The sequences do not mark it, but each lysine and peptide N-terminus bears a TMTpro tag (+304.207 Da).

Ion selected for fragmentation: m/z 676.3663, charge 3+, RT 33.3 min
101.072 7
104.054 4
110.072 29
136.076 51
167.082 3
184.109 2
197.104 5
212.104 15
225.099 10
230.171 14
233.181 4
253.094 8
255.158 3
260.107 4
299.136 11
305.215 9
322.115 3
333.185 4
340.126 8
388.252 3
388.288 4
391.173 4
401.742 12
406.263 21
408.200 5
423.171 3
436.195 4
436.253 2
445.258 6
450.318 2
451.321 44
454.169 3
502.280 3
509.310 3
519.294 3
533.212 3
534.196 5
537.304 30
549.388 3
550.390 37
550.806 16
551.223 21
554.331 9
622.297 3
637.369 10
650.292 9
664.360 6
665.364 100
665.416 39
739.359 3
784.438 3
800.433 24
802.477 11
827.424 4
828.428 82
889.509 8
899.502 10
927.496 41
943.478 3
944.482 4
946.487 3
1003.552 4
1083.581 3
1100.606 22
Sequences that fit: {"TMQYVPNSHDVK": 0.90}
PTMs: only the fixed ones; Theoretical neutral mass: 2026.0803 Da; Bond coverage: 11 of 11; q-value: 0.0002
Assignments:
101.072 7 imm Q
104.054 4 imm M
110.072 29 imm H
136.076 51 imm Y
167.082 3 ?
184.109 2 int PN-CO
197.104 5 int SH-CO
212.104 15 int PN
225.099 10 int SH
230.171 14 ?
233.181 4 ?
253.094 8 int HD
255.158 3 ?
260.107 4 int MQ
299.136 11 int PNS
305.215 9 intact tag
322.115 3 int SHD-H2O
333.185 4 ?
340.126 8 int SHD
388.252 3 ?
388.288 4 ?
391.173 4 ?
401.742 12 y4 2+
406.263 21 b1
408.200 5 ?
423.171 3 int MQY
436.195 4 int PNSH
436.253 2 y5-H2O 2+
445.258 6 y5 2+
450.318 2 ?
451.321 44 y1
454.169 3 int NSHD
502.280 3 y6 2+
509.310 3 a2
519.294 3 b2-H2O
533.212 3 ?
534.196 5 ?
537.304 30 b2
549.388 3 ?
550.390 37 y2
550.806 16 y7 2+
551.223 21 int PNSHD
554.331 9 ?
622.297 3 ?
637.369 10 a3
650.292 9 int PNSHDV
664.360 6 ?
665.364 100 b3
665.416 39 y3
739.359 3 b10 2+
784.438 3 ?
800.433 24 a4
802.477 11 y4
827.424 4 ?
828.428 82 b4
889.509 8 y5
899.502 10 a5
927.496 41 b5
943.478 3 ?
944.482 4 ?
946.487 3 ?
1003.552 4 y6
1083.581 3 y7-NH3
1100.606 22 y7

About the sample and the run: The sample analysed here came from Mus musculus. Sample conditions: material: heart tissue; fraction: 40. Protein cleavage by trypsin. Instrument: Q Exactive HF; fragmentation: HCD.